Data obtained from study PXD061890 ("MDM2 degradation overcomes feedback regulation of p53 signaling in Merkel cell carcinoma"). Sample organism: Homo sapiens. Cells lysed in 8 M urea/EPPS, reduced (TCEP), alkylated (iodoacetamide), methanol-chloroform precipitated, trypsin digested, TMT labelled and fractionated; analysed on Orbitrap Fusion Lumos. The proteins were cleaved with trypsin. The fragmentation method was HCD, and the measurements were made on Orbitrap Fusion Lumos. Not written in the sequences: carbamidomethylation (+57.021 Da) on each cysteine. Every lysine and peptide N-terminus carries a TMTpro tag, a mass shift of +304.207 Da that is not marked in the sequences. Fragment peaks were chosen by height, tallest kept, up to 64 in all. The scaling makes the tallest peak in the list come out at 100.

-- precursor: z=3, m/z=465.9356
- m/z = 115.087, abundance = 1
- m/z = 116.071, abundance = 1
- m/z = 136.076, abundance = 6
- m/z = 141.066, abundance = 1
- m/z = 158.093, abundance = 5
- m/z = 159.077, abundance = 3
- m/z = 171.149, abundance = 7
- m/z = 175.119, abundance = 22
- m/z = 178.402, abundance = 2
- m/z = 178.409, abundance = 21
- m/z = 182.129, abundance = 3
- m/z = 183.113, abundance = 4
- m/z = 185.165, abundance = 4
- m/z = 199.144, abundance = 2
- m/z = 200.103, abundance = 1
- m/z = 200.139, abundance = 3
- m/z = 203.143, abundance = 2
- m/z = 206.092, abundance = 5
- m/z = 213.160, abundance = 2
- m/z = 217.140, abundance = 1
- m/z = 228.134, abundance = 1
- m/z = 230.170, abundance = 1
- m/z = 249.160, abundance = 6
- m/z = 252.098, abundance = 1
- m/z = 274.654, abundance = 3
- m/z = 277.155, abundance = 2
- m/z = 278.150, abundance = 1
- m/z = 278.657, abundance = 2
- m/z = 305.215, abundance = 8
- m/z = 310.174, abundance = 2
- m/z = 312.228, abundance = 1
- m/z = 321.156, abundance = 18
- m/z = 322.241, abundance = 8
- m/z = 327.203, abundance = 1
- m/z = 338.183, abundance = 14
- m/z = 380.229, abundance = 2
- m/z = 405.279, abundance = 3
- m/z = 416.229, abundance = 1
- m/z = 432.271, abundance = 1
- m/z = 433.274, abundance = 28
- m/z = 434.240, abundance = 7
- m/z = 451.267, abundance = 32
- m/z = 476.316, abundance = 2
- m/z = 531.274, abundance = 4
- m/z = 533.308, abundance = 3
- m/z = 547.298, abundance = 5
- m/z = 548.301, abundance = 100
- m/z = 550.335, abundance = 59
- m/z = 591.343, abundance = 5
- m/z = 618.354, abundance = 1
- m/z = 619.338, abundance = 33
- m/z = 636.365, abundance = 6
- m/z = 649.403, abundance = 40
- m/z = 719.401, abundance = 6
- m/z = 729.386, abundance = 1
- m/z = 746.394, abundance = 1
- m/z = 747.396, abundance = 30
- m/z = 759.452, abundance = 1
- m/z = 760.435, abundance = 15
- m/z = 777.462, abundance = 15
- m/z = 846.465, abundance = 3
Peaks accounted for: 175.119 y1; 338.183 y2; 451.267 y3; 550.335 y4; 649.403 y5; 777.462 y6; 433.274 b1; 548.301 b2; 619.338 b3; 747.396 b4; 846.465 b5; 158.093 y1-17; 321.156 y2-17; 434.240 y3-17; 533.308 y4-17; 760.435 y6-17; 531.274 b2-17; 729.386 b4-18; 405.279 a1; 591.343 a3; 719.401 a4; 171.149 int. VV-28; 185.165 int. VL-28; 199.144 int. VV; 200.103 int. AQ; 200.139 int. QV-28; 213.160 int. VL; 228.134 int. QV; 249.160 int. LY-28; 277.155 int. LY; 312.228 int. VVL; 327.203 int. QVV; 136.076 Y immonium; 305.215 tag ion
First choice: QDAQVVLYR, probability 99%
Mods: only the fixed ones
Formula: C56[13C]7H103N15[15N]2O18
Calculated monoisotopic mass: 1394.7843 Da
Mass error: +0.5 ppm
Bond coverage: 8 of 8
Species: Homo sapiens
Measured neutral mass: 1394.785 Da